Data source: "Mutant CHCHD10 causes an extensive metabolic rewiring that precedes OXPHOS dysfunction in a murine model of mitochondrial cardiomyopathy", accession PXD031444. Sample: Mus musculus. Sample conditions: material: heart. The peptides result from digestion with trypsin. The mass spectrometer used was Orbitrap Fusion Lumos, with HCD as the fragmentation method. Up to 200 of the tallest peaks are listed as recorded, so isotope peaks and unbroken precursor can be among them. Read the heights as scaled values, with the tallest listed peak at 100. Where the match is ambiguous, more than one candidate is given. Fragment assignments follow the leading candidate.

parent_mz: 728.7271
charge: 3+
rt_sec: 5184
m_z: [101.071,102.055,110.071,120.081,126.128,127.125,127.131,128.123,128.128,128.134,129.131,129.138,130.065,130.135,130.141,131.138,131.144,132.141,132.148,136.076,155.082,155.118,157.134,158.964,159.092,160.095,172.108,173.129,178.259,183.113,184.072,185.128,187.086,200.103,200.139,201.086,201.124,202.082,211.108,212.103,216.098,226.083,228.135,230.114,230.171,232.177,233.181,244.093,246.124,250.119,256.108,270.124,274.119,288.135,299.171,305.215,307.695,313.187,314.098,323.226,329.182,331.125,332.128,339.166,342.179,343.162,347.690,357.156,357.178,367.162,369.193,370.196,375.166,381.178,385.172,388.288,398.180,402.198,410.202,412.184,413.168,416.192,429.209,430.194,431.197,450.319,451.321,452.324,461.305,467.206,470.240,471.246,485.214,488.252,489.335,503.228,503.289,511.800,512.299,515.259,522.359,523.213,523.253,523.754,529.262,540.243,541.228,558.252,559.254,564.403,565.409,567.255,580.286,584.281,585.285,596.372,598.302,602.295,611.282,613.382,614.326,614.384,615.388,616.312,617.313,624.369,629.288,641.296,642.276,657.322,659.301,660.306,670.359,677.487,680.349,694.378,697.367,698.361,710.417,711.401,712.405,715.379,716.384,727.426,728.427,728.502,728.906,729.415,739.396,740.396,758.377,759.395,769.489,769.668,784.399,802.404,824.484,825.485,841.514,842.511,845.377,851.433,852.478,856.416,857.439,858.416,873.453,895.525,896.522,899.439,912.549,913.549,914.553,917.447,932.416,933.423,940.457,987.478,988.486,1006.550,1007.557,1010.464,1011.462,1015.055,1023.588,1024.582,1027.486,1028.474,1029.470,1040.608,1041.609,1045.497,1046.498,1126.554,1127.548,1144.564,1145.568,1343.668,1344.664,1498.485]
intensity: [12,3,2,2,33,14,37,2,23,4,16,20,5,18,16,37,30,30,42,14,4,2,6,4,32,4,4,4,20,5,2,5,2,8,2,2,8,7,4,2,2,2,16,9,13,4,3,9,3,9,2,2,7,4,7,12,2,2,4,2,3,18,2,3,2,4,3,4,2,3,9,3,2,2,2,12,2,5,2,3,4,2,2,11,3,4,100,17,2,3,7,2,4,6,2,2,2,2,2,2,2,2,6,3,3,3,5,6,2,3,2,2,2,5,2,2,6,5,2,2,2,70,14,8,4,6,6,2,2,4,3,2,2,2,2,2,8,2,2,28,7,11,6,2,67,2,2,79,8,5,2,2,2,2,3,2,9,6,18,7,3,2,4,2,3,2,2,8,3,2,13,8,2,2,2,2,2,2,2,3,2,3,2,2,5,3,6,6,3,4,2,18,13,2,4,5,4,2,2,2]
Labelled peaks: 451.321 is y1+; 614.384 is y2+; 307.695 is y2++; 841.514 is y4+; 912.549 is y5+; 1040.608 is y6+; 201.124 is b2+; 488.252 is b4+; 616.312 is b5+; 715.379 is b6+; 802.404 is b7+; 1045.497 is b9+; 1144.564 is b10+; 1343.668 is b12+; 596.372 is y2-H2O+; 710.417 is y3-H2O+; 711.401 is y3-NH3+; 824.484 is y4-NH3+; 895.525 is y5-NH3+; 1023.588 is y6-NH3+; 183.113 is b2-H2O+; 369.193 is b3-H2O+; 470.240 is b4-H2O+; 598.302 is b5-H2O+; 697.367 is b6-H2O+; 784.399 is b7-H2O+; 1027.486 is b9-H2O+; 1028.474 is b9-NH3+; 1126.554 is b10-H2O+; 1127.548 is b10-NH3+; 173.129 is a2+; 157.134 is int AL-CO; 172.108 is int QA-CO; 184.072 is int SN-H2O; 185.128 is int AL; 200.103 is int QA; 200.139 is int QV-CO; 202.082 is int SN; 212.103 is int TQ-H2O; 216.098 is int NE-CO; 226.083 is int NE-H2O; 228.135 is int QV; 230.114 is int TQ; 244.093 is int NE; 246.124 is int SW-CO; 256.108 is int SW-H2O; 270.124 is int WT-H2O; 274.119 is int SW; 288.135 is int WT; 299.171 is int VQA; 313.187 is int QAL; 329.182 is int TQV; 331.125 is int SNE; 339.166 is int EVQ-H2O; 343.162 is int NEV; 357.156 is int SWT-H2O; 357.178 is int EVQ; 375.166 is int SWT; 398.180 is int WTQ-H2O; 416.192 is int WTQ; 429.209 is int QVSN; 430.194 is int VSNE; 503.228 is int SWTQ; 515.259 is int WTQV; 101.071 is imm. Q; 102.055 is imm. E; 136.076 is imm. Y; 159.092 is imm. W; 305.215 is whole tag; 126.128 is reporter ion; 127.125 is reporter ion; 127.131 is reporter ion; 128.123 is reporter ion; 128.128 is reporter ion; 128.134 is reporter ion; 129.131 is reporter ion; 129.138 is reporter ion; 130.135 is reporter ion; 130.141 is reporter ion; 131.138 is reporter ion; 131.144 is reporter ion; 132.141 is reporter ion; 132.148 is reporter ion; 160.095 is imm. W iso1; 332.128 is int SNE iso1; 370.196 is b3-H2O+ iso1; 431.197 is int VSNE iso1; 452.324 is y1+ iso1; 471.246 is b4-H2O+ iso1; 615.388 is y2+ iso1; 617.313 is b5+ iso1; 712.405 is y3-NH3+ iso1; 716.384 is b6+ iso1; 825.485 is y4-NH3+ iso1; 842.511 is y4+ iso1; 896.522 is y5-NH3+ iso1; 913.549 is y5+ iso1; 914.553 is y5+ iso2; 1024.582 is y6-NH3+ iso1; 1029.470 is b9-NH3+ iso1; 1041.609 is y6+ iso1; 1046.498 is b9+ iso1; 1145.568 is b10+ iso1; 1344.664 is b12+ iso1
Likeliest peptide: LSWTQVSNEVQALNYK(tmtpro) - 0.99
Mods: a TMTpro tag on K16; Formula: C92[13C]7H155N23[15N]2O30; Theoretical neutral mass: 2183.1547 Da; Precursor mass error: +2.2 ppm; Explained intensity: 70%; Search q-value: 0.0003; Species: Mus musculus; Order taken from the database: L1-S2, W3-T4, N8-E9, L13-N14